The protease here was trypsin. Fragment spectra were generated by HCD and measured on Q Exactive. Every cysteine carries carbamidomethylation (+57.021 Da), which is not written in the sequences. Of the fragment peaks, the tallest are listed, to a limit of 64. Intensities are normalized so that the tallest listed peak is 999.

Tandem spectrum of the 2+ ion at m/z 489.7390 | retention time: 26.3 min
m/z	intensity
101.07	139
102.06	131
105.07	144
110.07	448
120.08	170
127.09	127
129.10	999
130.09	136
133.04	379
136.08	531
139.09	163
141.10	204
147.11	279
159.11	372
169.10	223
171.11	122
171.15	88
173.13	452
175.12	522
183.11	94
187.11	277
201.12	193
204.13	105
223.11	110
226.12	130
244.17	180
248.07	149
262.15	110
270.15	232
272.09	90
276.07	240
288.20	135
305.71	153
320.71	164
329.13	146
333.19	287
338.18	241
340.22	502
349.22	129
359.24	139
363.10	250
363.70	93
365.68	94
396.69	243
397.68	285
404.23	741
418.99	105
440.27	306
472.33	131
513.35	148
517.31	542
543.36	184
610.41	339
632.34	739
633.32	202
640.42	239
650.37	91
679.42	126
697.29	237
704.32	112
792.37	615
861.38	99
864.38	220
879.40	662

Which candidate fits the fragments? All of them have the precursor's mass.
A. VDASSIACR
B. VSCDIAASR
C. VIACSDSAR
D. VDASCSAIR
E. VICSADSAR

Choose B, VSCDIAASR. A count of matched b and y ions gives 2 for A, 10 for B, 3 for C, 4 for D and 3 for E.

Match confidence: 99%
What each peak is: {"404.23": "y4", "632.34": "y6", "879.40": "y8", "792.37": "y7", "517.31": "y5", "175.12": "y1", "133.04": "imm(C(cam))", "159.11": "a2", "333.19": "y3", "187.11": "b2", "363.10": "SCD internal", "396.69": "y7^2", "169.10": "b2-H2O", "329.13": "b3-H2O", "262.15": "y2", "861.38": "y8-H2O"}